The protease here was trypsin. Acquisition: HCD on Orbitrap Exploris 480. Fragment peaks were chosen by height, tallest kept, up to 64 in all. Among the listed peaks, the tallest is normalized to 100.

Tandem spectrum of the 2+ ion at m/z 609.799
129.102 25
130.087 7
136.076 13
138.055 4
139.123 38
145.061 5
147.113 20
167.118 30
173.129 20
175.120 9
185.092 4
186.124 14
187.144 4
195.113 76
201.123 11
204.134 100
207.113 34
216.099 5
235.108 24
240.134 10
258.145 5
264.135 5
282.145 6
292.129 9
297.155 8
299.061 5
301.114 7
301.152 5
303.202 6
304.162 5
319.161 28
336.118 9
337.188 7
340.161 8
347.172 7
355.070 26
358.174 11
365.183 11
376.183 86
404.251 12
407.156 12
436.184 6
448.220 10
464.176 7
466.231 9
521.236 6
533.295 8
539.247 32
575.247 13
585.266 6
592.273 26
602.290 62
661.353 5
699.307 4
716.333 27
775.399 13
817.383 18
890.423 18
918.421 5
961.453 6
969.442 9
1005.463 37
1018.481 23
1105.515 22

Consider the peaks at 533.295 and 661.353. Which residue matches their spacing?
The step is 128.058; glutamine (Q) has residue mass 128.059 and matches it.

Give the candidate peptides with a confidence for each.
LSGADNQETGVK
Certainty: 90%

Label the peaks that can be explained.
* 129.102 = y1-H2O
* 130.087 = y1-NH3
* 147.113 = y1
* 173.129 = a2
* 201.123 = b2
* 240.134 = b3-H2O
* 258.145 = b3
* 303.202 = y3
* 404.251 = y4
* 533.295 = y5
* 661.353 = y6
* 775.399 = y7
* 890.423 = y8
* 961.453 = y9
* 1018.481 = y10
* 1105.515 = y11

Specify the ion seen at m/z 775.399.
m/z 775.399 is identified as y7, representing the last 7 residues (NQETGVK), charge 1+.

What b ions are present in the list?
b2 and b3.

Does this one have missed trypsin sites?
It has none.

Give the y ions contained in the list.
y1, y3, y4, y5, y6, y7, y8, y9, y10 and y11.